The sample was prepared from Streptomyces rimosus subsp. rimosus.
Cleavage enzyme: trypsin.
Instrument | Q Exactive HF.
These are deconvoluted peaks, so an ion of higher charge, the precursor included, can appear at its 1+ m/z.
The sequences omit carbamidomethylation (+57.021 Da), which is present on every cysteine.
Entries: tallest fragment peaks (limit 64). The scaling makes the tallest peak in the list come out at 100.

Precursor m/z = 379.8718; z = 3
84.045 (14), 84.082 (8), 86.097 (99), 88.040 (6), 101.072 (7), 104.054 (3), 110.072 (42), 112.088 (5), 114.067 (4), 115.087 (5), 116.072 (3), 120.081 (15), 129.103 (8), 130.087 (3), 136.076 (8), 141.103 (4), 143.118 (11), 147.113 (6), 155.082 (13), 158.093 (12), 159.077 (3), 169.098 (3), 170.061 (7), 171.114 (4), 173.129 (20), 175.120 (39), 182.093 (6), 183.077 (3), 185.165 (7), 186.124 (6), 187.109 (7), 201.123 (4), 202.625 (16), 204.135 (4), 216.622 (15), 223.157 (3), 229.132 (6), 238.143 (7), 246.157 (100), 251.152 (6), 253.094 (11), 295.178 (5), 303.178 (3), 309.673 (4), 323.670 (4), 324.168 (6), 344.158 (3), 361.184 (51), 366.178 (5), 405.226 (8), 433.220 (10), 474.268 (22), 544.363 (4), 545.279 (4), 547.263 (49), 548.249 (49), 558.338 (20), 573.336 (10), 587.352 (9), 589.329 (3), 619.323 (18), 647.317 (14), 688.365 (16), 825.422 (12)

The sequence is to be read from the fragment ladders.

The 3+ precursor ion, m/z 379.8718, has neutral mass 1136.594 Da.

y ladder, starting at 19.018 for water plus a proton, read from the C-terminus:
y1 175.120: +156.102 = R
y2 246.157: +71.037 = A
y3 361.184: +115.027 = D
y4 474.268: +113.084 = L/I
y5 573.336: +99.068 = V
y6 688.365: +115.029 = D
y7 825.422: +137.057 = H
From the end of the y ladder to the whole peptide (MH+): 312.18 = a gap (residues unknown)

From these steps alone: <312.18>HDVLDAR. Read L as L or I.

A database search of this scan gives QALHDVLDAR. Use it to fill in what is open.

- QAL: calculated 312.180, observed 312.18
The peptide's calculated mass is 1136.594 Da.

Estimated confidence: very strong
Peak identities: 246.16 y(2); 86.10 L/I immonium; 361.18 y(3); 548.25 b(5)-NH3; 547.26 b(5)-H2O; 110.07 H immonium; 175.12 y(1); 474.27 y(4); 688.37 y(6); 216.62 b(4)-H2O 2+; 647.32 b(6)-NH3; 84.05 Q-NH3 immonium; 158.09 y(1)-NH3; 825.42 y(7); 253.09 internal HD; 433.22 b(4)-NH3; 573.34 y(5); 101.07 a(1); 88.04 D immonium; 229.13 y(2)-NH3; 251.15 internal LH; 182.09 b(2)-H2O; 295.18 b(3)-H2O; 366.18 internal LHD; 112.09 R-NH3 immonium; 323.67 b(6)-H2O 2+; 344.16 y(3)-NH3; 223.16 internal LH-CO; 183.08 b(2)-NH3